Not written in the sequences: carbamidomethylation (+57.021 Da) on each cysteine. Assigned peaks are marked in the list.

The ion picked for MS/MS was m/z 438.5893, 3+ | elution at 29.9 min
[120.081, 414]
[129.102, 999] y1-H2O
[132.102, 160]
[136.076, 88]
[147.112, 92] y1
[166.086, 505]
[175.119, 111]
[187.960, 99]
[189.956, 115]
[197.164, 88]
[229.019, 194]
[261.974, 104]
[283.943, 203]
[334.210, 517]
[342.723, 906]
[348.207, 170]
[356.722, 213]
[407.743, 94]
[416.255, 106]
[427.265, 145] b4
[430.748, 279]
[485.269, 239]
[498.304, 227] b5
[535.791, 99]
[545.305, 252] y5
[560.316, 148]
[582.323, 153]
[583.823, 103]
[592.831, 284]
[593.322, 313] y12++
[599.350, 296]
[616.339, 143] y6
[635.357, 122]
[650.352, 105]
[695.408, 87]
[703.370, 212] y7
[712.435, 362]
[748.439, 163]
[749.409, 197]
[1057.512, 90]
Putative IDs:
1) KANIALSAGNVQK (prob. 99%)
Elemental formula: C56H100N18O18
Bond coverage: 7 of 12
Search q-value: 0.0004
Source protein: Isoform 4 of BTB/POZ domain-containing protein 8 (BTBD8, Q5XKL5-4)
Organism: Homo sapiens
Measured neutral mass: 1312.746 Da
Order not fixed by the main ion series: A2-I4, G9-Q12

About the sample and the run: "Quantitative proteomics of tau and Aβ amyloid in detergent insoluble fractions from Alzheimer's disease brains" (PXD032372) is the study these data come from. The analysed material came from Homo sapiens. Recorded for this sample: material: frontal cortex; clinical group: Alzheimer's disease. Proteins were proteolysed with Lys-N. Precursors were fragmented using HCD; instrument: Orbitrap Eclipse.